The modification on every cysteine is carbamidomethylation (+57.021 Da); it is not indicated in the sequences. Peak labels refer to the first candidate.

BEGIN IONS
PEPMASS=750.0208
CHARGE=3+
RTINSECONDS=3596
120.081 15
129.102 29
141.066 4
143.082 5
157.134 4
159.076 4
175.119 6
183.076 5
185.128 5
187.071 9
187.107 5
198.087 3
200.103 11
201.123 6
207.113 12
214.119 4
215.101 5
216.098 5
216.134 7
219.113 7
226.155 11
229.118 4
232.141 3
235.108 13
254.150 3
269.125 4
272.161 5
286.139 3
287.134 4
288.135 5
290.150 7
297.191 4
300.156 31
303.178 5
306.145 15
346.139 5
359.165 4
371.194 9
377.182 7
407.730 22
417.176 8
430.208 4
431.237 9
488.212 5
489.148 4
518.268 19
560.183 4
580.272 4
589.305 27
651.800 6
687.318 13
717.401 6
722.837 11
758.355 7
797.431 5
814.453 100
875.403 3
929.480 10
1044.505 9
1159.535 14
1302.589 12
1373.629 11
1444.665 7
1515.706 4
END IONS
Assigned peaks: 175.119: y1 +R, 232.141: y2 +G, 303.178: y3 +A, 431.237: y5 +GA, 518.268: y6 +S, 589.305: y7 +A, 717.401: y8 +K, 814.453: y9 +P, 407.730: y9^2, 929.480: y10 +D, 1044.505: y11 +D, 1159.535: y12 +D, 580.272: y12^2, 1302.589: y13 +E[+14.0157], 651.800: y13^2, 1373.629: y14 +A, 687.318: y14^2, 1444.665: y15 +A, 722.837: y15^2, 1515.706: y16 +A, 758.355: y16^2, 875.403: y18^2 +SF, 187.071: b2 +AD, 300.156: b3 +I, 371.194: b4 +A, 797.431: y9-17, 159.076: a2, 272.161: a3, 143.082: int. AA, 157.134: int. IA-28, 185.128: int. IA, 187.107: int. AE[+14.0157]-28, 198.087: int. QS-18, 200.103: int. AQ, 201.123: int. DI-28, 207.113: int. SF-28, 214.119: int. AAA, 215.101: int. AE[+14.0157], 216.098: int. QS, 219.113: int. FA, 226.155: int. PK, 229.118: int. DI, 235.108: int. SF, 269.125: int. AQS-18, 286.139: int. AAE[+14.0157], 287.134: int. AQS, 288.135: int. SFA-18, 290.150: int. FAA, 297.191: int. PKA, 306.145: int. SFA, 377.182: int. SFAA, 489.148: int. E[+14.0157]DDD, 120.081: imm F
Ranking:
- ADIAQSFAAAE[+14.0157]DDDPKASGAAGR, probability 90%
Modified residues: methylation on E11
Calculated mass: 2247.0404 Da
Error: +0.1 ppm
Share of listed intensity explained: 87%
From protein: Cytoplasmic filament protein A (cfpA, Q73PF7)
Organism: Treponema denticola
Order not fixed by the main ion series: A1-D2, S6-F7, G19-A20

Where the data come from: The origin of the sample is Treponema denticola ATCC 35405. Sample details: strain: ATCC 35405. Proteins were cut into peptides with trypsin. Run on Q Exactive.